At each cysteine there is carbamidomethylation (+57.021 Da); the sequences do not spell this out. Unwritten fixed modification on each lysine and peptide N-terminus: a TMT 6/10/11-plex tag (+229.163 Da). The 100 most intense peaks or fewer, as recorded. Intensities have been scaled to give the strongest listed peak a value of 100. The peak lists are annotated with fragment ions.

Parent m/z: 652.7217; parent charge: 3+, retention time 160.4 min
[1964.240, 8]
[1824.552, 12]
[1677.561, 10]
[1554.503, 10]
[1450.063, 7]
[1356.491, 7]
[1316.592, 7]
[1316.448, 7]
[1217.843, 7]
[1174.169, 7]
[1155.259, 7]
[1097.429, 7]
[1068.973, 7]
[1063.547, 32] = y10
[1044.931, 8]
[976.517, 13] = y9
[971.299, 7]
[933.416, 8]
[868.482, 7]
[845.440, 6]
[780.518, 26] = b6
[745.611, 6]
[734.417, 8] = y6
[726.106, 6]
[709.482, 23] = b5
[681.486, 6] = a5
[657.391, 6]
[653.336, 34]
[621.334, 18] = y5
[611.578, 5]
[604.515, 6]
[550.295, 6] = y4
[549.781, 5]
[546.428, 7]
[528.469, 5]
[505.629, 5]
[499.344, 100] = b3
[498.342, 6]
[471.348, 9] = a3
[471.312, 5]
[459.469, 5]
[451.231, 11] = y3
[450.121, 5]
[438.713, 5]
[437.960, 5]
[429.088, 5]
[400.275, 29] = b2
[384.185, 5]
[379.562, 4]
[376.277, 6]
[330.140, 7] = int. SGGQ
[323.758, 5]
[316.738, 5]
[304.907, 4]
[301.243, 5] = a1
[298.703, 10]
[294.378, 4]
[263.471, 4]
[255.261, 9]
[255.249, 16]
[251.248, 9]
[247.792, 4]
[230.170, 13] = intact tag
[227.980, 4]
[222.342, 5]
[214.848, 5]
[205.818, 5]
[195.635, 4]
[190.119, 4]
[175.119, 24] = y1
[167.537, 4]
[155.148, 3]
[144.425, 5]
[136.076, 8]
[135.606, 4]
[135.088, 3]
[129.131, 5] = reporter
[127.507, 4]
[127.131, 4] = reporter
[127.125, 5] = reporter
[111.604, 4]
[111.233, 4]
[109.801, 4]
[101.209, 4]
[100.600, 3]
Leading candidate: VAVPLAISGGQIAVFER
Confidence: 99%
Other contenders: none
Calculated monoisotopic mass: 1955.1407 Da
Precursor error: +1.3 ppm
Backbone bonds with an ion: 11 of 16
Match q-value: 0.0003
Measured neutral mass: 1955.143 Da
Residues whose order the peaks leave open: V1-A2, P4-L5, G9-Q11, F15-E16

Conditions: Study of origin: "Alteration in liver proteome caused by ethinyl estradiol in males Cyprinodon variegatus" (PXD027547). The origin of the sample is Cyprinodon variegatus. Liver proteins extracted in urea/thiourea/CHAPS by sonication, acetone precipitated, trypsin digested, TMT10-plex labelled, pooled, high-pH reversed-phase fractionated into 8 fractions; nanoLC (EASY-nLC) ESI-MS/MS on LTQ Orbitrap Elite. The sample: run type: fraction series; material: liver; sex: male; TMT mix: 5 ethinyl estradiol 100 ng/L pools and 5 solvent control (DMSO) pools; time: 7 days exposure. Cleavage enzyme: trypsin. Recorded on LTQ Orbitrap Elite.